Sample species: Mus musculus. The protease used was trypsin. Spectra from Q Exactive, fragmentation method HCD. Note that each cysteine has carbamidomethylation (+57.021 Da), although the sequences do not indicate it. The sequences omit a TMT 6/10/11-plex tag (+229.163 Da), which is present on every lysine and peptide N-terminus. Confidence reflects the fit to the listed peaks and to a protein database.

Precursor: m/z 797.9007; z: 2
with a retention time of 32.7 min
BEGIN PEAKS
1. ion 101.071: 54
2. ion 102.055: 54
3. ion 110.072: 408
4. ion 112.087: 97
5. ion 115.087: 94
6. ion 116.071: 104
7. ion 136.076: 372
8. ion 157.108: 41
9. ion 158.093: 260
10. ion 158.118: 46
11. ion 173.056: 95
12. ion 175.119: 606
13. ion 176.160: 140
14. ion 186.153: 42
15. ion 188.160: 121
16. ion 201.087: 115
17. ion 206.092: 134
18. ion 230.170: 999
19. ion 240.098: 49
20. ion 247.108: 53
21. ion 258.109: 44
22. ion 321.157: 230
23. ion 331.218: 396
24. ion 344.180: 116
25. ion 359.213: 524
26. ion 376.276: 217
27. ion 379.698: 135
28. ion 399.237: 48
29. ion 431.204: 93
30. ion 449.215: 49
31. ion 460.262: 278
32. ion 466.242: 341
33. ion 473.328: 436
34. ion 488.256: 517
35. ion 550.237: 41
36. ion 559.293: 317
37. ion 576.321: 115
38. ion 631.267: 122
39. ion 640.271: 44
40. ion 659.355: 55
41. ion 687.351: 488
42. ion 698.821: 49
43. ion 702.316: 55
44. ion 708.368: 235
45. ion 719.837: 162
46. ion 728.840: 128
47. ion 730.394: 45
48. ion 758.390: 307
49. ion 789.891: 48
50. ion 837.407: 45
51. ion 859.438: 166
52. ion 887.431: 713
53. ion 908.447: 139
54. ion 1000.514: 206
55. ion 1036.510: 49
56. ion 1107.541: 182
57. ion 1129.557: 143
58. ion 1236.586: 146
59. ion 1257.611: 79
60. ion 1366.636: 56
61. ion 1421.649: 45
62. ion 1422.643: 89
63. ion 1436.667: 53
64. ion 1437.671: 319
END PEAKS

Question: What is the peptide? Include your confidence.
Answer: EEAQAEIEQYR - 0.99

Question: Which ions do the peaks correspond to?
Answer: 101.071 [imm. Q], 102.055 [imm. E], 112.087 [imm. R-17], 136.076 [imm. Y], 157.108 [y1-18], 158.093 [y1-17], 175.119 [y1], 201.087 [internal EA], 230.170 [cleaved tag], 240.098 [internal EQ-18], 258.109 [internal EQ], 321.157 [y2-17], 331.218 [a1], 359.213 [b1], 449.215 [y3-17], 460.262 [a2], 466.242 [y3], 488.256 [b2], 559.293 [b3], 659.355 [a4], 687.351 [b4], 708.368 [y5], 730.394 [a5], 758.390 [b5], 837.407 [y6], 859.438 [a6], 887.431 [b6], 908.447 [y7], 1000.514 [b7], 1036.510 [y8], 1107.541 [y9], 1129.557 [b8], 1236.586 [y10], 1257.611 [b9]